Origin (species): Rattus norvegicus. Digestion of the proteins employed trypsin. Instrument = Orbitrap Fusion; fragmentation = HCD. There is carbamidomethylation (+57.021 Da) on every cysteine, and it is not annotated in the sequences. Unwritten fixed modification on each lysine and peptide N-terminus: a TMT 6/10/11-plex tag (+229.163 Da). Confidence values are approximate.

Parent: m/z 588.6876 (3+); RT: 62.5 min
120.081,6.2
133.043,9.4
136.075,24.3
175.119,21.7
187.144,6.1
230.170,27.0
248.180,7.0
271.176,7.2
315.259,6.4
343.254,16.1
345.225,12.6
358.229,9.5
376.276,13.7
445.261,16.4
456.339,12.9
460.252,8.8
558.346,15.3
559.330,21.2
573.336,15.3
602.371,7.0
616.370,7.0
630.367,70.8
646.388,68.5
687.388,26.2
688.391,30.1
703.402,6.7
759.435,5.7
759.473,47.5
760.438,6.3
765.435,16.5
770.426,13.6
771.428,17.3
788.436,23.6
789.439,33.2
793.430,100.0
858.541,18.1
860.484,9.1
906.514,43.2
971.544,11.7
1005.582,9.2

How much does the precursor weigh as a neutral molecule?
By the relation M = (m/z − 1.00728) × 3, M is 1763.041 Da.

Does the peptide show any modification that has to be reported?
None.

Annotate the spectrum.
175.119 = y1, 646.388 = y6, 759.473 = y7, 858.541 = y8, 343.254 = b1, 559.330 = b3, 630.367 = b4, 793.430 = b5, 906.514 = b6, 1005.582 = b7, 271.176 = y2-NH3, 315.259 = a1, 602.371 = a4, 765.435 = a5, 136.075 = immonium Y, 230.170 = cleaved tag

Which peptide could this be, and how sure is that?
ISEAYLVLGSTILR
Certainty: high
Other possibilities: none close

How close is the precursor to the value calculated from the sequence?
Calculated m/z 588.6871 implies an error of +0.8 ppm.

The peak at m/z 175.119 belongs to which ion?
The peak at m/z 175.119 is assigned to y1, which represents the last residue (R), charge 1+.